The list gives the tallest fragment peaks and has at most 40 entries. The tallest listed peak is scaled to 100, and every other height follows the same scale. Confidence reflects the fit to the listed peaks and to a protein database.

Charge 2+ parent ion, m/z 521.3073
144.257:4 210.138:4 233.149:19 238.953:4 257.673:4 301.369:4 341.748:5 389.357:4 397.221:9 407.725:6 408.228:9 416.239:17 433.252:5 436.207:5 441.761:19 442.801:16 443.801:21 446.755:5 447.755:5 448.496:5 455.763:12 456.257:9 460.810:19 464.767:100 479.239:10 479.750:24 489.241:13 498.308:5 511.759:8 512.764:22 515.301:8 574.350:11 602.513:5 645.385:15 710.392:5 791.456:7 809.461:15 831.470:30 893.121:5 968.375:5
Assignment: LPWANKVTI [99%]
Error: -1.7 ppm | Intensity explained: 52% | Bond coverage: 7 of 8 | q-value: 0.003 | Source protein: Fibrocystin-L (PKHD1L1, Q86WI1) | Residues: 1592-1600 | Taxon: Homo sapiens | Observed mass: 1040.600 Da | Order not shown by the fragments: N5-K6
What each peak is: 233.149 = y2 +TI | 574.350 = y5 +NKV | 645.385 = y6 +A | 831.470 = y7 +W | 416.239 = y7++ | 464.767 = y8++ +P | 397.221 = b3 +LPW | 710.392 = b6 +ANK | 809.461 = b7 +V | 455.763 = b8++ +T | 407.725 = y7-NH3++ | 456.257 = y8-NH3++ | 791.456 = b7-H2O | 446.755 = b8-H2O++

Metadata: The biological material was derived from Homo sapiens. The sample: material: peripheral blood mononuclear cells; clinical group: acute myeloid leukemia; extract: HLA-bound peptides (immunoprecipitation). Undigested sample; no protease applied. Fragmented by CID.